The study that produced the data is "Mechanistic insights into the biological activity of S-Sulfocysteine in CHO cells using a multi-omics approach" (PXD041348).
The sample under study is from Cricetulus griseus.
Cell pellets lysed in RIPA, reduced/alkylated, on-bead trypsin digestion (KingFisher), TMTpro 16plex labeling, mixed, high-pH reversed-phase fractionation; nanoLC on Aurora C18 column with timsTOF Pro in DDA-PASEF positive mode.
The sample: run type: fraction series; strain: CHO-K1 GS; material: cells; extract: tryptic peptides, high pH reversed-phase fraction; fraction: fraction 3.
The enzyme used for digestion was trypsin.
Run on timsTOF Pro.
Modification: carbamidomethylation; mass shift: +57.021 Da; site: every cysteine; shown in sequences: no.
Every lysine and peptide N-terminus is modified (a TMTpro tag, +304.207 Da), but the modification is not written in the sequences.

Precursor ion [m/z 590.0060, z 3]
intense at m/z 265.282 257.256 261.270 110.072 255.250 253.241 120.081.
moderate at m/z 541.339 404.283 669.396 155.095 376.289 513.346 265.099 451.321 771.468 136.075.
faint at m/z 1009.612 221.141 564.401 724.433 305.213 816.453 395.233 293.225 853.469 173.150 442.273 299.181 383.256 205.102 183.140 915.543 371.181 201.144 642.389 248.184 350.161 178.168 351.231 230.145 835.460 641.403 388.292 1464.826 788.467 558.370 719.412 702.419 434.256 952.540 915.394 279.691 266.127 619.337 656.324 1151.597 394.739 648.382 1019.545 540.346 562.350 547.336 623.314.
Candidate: VHQFVECLK
Estimated confidence: near certain, 99%
Formula: C68[13C]14H132N16[15N]4O20S
Mass error: -2.1 ppm
Explained intensity: 31%
Bonds covered: 8 of 8
Order not shown by the fragments: none
Ion assignments: immonium H at 110.072, immonium F at 120.081, b2 at 541.339, b1 at 404.283, b3 at 669.396, a1 at 376.289, a2 at 513.346, y1 at 451.321, y2 at 564.401, y3 at 724.433, intact tag at 305.213, b4 at 816.453, y4 at 853.469, b5 at 915.543, y4-H2O at 835.460, a3 at 641.403, a4 at 788.467, y5 at 952.540